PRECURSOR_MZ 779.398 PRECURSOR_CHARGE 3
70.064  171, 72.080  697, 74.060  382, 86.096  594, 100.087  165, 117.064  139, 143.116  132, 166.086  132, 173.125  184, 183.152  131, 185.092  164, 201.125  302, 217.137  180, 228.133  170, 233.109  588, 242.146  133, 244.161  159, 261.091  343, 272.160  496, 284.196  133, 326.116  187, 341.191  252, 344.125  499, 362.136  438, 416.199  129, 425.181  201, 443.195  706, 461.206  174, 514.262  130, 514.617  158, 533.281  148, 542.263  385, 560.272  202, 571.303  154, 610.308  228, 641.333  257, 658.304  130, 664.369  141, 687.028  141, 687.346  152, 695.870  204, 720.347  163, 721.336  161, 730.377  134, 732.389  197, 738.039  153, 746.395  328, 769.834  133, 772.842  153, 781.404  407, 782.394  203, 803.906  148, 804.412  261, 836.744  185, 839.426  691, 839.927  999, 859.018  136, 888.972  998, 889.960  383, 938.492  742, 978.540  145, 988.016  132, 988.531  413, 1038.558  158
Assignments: 664.369 y5; 695.870 y12++; 746.395 y13++ +T; 803.906 y14++ +D; 839.426 y15++ +A; 888.972 y16++ +V; 938.492 y17++ +V; 988.016 y18++ +V; 1038.558 y19++ +T; 261.091 b2 +EM; 362.136 b3 +T; 461.206 b4 +V; 560.272 b5 +V; 730.377 b7 +VA; 687.346 y12-NH3++; 344.125 b3-H2O; 443.195 b4-H2O; 542.263 b5-H2O; 641.333 b6-H2O; 70.064 imm P; 72.080 imm V; 74.060 imm T; 86.096 imm L/I; 804.412 y14++ M+1; 839.927 y15++ M+1
Top hit: EMTVVVADTGDLQAIETYKPR
Conf.: 90%
Other possibilities: n/a
Calculated monoisotopic mass: 2335.1730 Da; Share of listed intensity explained: 56%; From protein: Transaldolase (tal, G4T0K0); Residues: 11-31; Stretches of unproven order: E1-M2, G10-E16, T17-R21

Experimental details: Biological source: Methylotuvimicrobium alcaliphilum 20Z. The sample: material: cells; medium: Pi medium with methane. Enzymatic digestion was performed using trypsin. The instrument used was 6550 iFunnel Q-TOF LC/MS.